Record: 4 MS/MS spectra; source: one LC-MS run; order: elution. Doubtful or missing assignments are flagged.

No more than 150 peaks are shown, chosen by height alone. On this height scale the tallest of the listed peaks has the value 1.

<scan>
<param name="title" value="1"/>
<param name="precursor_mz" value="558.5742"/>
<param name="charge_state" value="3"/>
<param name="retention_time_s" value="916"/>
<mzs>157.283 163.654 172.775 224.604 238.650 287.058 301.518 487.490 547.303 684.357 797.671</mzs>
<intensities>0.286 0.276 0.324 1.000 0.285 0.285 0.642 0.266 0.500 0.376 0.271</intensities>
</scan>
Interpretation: C[+57.0215]STDDHHHHLVC[+57.0215]R (prob. 0.60); or other (prob. 0.40)
Interpreted peaks: 547.303 y4, 684.357 y5

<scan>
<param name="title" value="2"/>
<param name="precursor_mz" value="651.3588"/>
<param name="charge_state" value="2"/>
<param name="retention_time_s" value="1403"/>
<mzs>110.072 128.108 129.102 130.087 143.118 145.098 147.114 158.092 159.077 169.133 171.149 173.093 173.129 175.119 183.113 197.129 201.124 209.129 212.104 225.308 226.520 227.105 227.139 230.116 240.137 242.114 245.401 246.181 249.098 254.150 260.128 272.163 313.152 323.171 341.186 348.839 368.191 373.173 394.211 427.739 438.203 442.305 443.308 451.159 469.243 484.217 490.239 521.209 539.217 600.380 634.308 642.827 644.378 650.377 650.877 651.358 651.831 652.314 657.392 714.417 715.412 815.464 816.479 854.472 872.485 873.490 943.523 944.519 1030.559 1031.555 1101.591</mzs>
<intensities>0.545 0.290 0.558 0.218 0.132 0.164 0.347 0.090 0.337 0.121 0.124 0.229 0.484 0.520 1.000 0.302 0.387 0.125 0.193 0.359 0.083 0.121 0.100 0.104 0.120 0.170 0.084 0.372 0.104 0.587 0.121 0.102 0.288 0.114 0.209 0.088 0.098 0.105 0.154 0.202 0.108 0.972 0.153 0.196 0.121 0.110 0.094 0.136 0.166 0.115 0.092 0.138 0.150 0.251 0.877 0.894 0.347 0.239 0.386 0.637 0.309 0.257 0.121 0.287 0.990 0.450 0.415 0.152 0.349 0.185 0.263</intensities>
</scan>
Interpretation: VTASAGTGGGTPVVK (prob. 0.99)
PTMs: none | Mass error: +3.4 ppm
Interpreted peaks: 129.102 y1-H2O, 130.087 y1-NH3, 145.098 internal TA-CO, 147.114 y1, 159.077 internal AS, 169.133 internal PV-CO, 173.093 internal TA, 173.129 a2, 183.113 b2-H2O, 197.129 internal PV, 201.124 b2, 212.104 internal ASA-H2O, 230.116 internal ASA, 246.181 y2, 254.150 b3-H2O, 272.163 b3, 313.152 internal GGTP, 341.186 b4-H2O, 427.739 y10-H2O²⁺, 442.305 y4, 443.308 y4 isotope, 469.243 b6-H2O, 600.380 y6, 651.358 precursor²⁺, 657.392 y7, 714.417 y8, 815.464 y9, 854.472 y10-H2O, 872.485 y10, 873.490 y10 isotope, 943.523 y11, 944.519 y11 isotope, 1030.559 y12, 1031.555 y12 isotope, 1101.591 y13

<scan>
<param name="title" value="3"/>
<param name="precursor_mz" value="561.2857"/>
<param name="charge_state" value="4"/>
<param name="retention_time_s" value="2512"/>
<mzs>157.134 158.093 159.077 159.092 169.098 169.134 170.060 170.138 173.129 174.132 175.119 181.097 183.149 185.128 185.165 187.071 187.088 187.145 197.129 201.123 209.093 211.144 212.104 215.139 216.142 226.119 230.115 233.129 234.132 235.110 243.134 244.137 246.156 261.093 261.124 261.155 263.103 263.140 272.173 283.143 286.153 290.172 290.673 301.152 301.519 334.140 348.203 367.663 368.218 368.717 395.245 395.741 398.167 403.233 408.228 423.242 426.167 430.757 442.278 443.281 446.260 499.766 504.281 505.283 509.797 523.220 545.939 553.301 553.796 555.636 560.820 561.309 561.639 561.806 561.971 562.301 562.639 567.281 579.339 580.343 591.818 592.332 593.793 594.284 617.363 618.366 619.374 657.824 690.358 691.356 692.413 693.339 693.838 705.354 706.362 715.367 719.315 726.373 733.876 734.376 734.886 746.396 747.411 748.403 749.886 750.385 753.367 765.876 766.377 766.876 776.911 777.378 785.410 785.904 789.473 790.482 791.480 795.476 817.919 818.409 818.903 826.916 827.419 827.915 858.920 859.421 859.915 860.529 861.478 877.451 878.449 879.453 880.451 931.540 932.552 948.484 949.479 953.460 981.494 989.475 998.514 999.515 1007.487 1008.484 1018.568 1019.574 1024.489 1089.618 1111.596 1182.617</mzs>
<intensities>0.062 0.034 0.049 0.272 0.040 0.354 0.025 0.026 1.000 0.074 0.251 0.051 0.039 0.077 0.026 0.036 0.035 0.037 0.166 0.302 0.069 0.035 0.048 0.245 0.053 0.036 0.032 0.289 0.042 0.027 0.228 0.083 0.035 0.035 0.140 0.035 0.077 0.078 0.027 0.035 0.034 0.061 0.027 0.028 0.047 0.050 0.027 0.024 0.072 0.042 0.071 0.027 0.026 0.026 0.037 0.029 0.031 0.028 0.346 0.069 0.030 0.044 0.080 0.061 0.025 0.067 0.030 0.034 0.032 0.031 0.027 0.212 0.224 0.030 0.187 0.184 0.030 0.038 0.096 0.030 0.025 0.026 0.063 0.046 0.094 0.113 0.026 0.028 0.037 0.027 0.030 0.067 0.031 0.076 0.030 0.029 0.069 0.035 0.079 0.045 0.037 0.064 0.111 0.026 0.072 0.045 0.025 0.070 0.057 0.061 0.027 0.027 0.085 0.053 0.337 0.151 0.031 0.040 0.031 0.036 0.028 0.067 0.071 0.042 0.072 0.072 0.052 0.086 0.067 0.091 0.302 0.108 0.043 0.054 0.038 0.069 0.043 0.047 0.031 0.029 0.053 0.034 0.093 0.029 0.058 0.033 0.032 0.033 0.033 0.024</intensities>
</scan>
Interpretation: SLEPVWSNM[+15.9949]ALHRPAEFNK (prob. 0.99)
PTMs: oxidation on M9 | Mass error: +6.1 ppm
Interpreted peaks: 159.092 immonium W, 173.129 a2, 174.132 a2 isotope, 201.123 b2, 261.155 y2, 408.228 y3, 499.766 y8²⁺, 591.818 y10²⁺, 705.354 y6, 706.362 y6 isotope, 733.876 y13-CH4SO²⁺, 734.376 y13-CH4SO²⁺ isotope, 765.876 y13²⁺, 766.377 y13²⁺ isotope, 766.876 y13²⁺ 2nd isotope, 817.919 b14²⁺, 826.916 y14-CH4SO²⁺, 827.419 y14-CH4SO²⁺ isotope, 827.915 y14-CH4SO²⁺ 2nd isotope, 858.920 y14²⁺, 859.421 y14²⁺ isotope, 859.915 y14²⁺ 2nd isotope, 981.494 y8-NH3, 998.514 y8, 999.515 y8 isotope, 1111.596 y9, 1182.617 y10
Probable co-eluting peptide: PYFDAASAAPLHPVAR (3+), giving 175.119 y1, 246.156 y2, 261.124 b2, 442.278 y4, 523.220 b4, 579.339 y5, 789.473 y7, 1089.618 y11

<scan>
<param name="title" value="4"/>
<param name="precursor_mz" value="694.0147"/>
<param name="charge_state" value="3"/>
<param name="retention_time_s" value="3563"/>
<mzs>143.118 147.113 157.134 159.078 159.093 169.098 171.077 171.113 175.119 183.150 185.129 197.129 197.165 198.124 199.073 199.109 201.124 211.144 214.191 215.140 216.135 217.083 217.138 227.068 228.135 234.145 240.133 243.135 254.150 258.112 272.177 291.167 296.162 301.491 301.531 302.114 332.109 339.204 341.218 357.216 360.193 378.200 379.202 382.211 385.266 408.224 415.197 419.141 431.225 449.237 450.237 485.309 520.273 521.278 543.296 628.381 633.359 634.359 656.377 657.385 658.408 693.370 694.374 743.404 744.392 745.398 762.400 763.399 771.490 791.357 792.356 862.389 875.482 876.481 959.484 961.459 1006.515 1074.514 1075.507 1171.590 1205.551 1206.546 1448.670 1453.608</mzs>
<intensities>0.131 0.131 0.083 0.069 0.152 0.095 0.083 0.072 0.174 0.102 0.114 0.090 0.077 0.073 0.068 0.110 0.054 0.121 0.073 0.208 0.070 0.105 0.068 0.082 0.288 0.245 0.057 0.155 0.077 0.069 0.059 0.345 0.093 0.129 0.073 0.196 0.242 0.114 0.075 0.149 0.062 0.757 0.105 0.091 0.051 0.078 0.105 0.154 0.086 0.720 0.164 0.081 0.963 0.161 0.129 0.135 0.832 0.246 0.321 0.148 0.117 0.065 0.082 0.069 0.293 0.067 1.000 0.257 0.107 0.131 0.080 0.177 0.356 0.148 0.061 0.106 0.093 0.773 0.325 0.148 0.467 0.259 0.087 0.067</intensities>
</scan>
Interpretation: KIDWISSEDMLELAASGSK (prob. 0.99)
PTMs: none | Mass error: +1.4 ppm
Interpreted peaks: 147.113 y1, 157.134 internal LA-CO, 159.078 internal AS, 159.093 immonium W, 185.129 internal LA, 199.073 internal SE-H2O, 201.124 internal IS, 214.191 a2, 215.140 internal LE-CO, 216.135 y2-H2O, 217.083 internal SE, 234.145 y2, 243.135 internal LE, 291.167 y3, 302.114 internal DW, 332.109 internal SED, 339.204 b3-H2O, 357.216 b3, 360.193 y4-H2O, 378.200 y4, 379.202 y4 isotope, 415.197 internal IDW, 419.141 internal SSED, 431.225 y5-H2O, 449.237 y5, 450.237 y5 isotope, 520.273 y6, 521.278 y6 isotope, 543.296 b4, 628.381 a5, 633.359 y7, 634.359 y7 isotope, 656.377 b5, 657.385 b5 isotope, 743.404 b6, 744.392 y8-H2O, 745.398 y8-H2O isotope, 762.400 y8, 763.399 y8 isotope, 875.482 y9, 876.481 y9 isotope, 959.484 b8, 1006.515 y10, 1074.514 b9, 1075.507 b9 isotope, 1205.551 b10, 1206.546 b10 isotope

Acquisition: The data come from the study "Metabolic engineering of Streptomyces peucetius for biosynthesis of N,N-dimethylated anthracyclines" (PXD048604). Species: Streptomyces peucetius subsp. caesius. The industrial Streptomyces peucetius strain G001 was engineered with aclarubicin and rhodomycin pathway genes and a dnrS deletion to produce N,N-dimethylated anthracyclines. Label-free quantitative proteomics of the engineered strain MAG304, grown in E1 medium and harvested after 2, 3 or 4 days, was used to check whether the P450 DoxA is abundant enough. Digestion protease: trypsin. MS/MS on Q Exactive HF, fragmentation by HCD.